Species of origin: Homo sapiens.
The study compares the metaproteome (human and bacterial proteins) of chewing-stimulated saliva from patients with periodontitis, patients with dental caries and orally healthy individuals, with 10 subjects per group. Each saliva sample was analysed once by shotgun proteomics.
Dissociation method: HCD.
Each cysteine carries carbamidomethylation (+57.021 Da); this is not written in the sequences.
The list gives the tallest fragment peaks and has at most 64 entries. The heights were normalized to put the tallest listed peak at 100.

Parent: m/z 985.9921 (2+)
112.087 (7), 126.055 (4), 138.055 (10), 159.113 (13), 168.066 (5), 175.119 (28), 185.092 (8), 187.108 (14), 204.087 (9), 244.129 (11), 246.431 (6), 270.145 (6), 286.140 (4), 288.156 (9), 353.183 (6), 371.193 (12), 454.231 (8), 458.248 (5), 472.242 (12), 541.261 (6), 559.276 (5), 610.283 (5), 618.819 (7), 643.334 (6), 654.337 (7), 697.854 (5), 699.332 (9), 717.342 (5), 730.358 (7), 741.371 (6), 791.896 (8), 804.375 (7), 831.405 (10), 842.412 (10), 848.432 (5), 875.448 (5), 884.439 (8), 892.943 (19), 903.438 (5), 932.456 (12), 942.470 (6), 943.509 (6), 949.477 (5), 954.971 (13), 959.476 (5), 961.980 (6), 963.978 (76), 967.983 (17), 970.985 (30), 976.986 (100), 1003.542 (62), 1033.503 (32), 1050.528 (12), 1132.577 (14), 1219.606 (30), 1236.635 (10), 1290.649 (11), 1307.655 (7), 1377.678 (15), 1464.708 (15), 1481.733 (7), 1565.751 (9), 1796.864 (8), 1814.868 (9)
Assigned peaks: 976.99 [p-H2O++], 1033.50 [y10-NH3], 1219.61 [y12-NH3], 175.12 [y1], 892.94 [y18++], 1464.71 [y15-NH3], 1377.68 [y14-NH3], 187.11 [b2], 1132.58 [y11-NH3], 159.11 [a2], 371.19 [b4-H2O], 1050.53 [y10], 932.46 [y9-NH3], 472.24 [b5-H2O], 1290.65 [y13-NH3], 831.41 [y8-NH3], 1236.64 [y12], 842.41 [y17++], 288.16 [b3], 791.90 [y16++], 1796.86 [b19], 618.82 [y12++], 730.36 [y7-NH3], 112.09 [immonium R-NH3], 804.38 [b9-H2O], 1481.73 [y15], 654.34 [y13++], 270.15 [b3-H2O], 643.33 [y6-NH3], 942.47 [y19++], 741.37 [y15++], 949.48 [y9], 717.34 [b8-H2O], 458.25 [y4-NH3], 903.44 [b10-H2O], 697.85 [y14++], 848.43 [y8], 559.28 [b6-H2O]
Proposed sequence: SVTTTSSASVTTTSNASGRR, firm
Chemical formula: C76H135N27O34; Calculated monoisotopic mass: 1969.9665 Da; Error: +1.6 ppm; Intensity explained: 59%; Backbone bonds with an ion: 12 of 19; Source protein: Keratin, type I cytoskeletal 13 (KRT13, P13646); Position in protein: 432-451; Organism: Homo sapiens; Measured neutral mass: 1969.970 Da; Order not fixed by the main ion series: S9-V10, T13-R19